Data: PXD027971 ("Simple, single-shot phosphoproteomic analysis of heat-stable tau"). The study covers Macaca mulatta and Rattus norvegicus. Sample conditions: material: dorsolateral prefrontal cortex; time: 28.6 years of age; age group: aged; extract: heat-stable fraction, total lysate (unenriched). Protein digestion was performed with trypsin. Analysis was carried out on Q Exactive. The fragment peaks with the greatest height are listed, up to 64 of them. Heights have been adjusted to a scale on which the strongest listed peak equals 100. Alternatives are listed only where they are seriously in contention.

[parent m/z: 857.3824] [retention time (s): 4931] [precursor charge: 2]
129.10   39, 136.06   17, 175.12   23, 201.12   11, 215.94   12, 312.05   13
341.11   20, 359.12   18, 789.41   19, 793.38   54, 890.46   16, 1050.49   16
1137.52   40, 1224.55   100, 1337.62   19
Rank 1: DSSSLSSC(cam)TSGVLEER, highly likely, 90%
PTMs: carbamidomethylation on C8 | Precursor mass error: -1.2 ppm | Bonds covered: 7 of 15 | From protein: CDC42 effector protein 4 (CDC42EP4, F7F354) | Location: 306-321 | Taxon: Macaca mulatta | Neutral mass: 1712.750 Da
Peak assignments:
y1+	175.12
SL internal	201.12
b4-H2O+	359.12
y7+	789.41
y8+	890.46
y9+	1050.49
y10+	1137.52
y11+	1224.55
y12+	1337.62